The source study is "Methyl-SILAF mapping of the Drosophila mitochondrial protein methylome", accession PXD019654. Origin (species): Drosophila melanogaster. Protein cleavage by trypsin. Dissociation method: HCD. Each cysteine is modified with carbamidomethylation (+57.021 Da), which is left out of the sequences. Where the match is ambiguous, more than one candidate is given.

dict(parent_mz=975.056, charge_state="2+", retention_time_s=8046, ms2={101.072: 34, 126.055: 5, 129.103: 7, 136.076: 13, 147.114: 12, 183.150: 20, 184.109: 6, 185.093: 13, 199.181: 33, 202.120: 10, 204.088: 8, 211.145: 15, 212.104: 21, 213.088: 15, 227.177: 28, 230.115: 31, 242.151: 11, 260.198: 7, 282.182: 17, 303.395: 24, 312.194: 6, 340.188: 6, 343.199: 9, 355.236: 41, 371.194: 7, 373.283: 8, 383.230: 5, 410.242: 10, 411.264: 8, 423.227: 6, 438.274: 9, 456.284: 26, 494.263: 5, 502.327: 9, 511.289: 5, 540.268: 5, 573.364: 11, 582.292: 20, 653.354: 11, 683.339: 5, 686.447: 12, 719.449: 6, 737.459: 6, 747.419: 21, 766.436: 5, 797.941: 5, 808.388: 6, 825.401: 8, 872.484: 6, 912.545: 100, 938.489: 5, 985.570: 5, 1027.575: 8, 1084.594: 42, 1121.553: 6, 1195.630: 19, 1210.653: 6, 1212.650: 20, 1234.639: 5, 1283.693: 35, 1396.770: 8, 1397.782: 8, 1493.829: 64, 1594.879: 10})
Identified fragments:
* 912.545 = y8
* 1493.829 = y14
* 1084.594 = y10
* 355.236 = b3
* 1283.693 = y12
* 101.072 = imm. Q
* 199.181 = a2
* 230.115 = internal QT
* 227.177 = b2
* 456.284 = b4
* 212.104 = internal QT-H2O
* 747.419 = y14^2
* 183.150 = internal PL-CO
* 1212.650 = y11
* 582.292 = internal PLAQGD
* 1195.630 = y11-NH3
* 282.182 = internal PLA
* 211.145 = internal PL
* 213.088 = internal DP
* 185.093 = internal DP-CO
* 147.114 = y1
* 686.447 = y6
* 653.354 = internal PELAEL
* 573.364 = y5
* 242.151 = internal LQ
* 410.242 = internal PLAQ
* 202.120 = internal QT-CO
* 1594.879 = y15
* 343.199 = internal LQT
* 502.327 = y4
* 438.274 = b4-H2O
* 1397.782 = y13 isotope
* 1396.770 = y13
* 1027.575 = y9
* 373.283 = y3
* 129.103 = y1-H2O
* 260.198 = y2
* 719.449 = b7-H2O
* 737.459 = b7
* 340.188 = internal PEL
* 312.194 = internal TPL
* 797.941 = y15^2
* 383.230 = internal TPLA
* 540.268 = internal PELAE
Proposed sequence: LLQTPLAQGDPELAELIK
P(correct): 0.99
Molecular formula: C88H149N21O28
Theoretical neutral mass: 1948.0881 Da
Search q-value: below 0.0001
From protein: Serine hydroxymethyltransferase (Shmt, Q9W457)
Observed mass: 1948.097 Da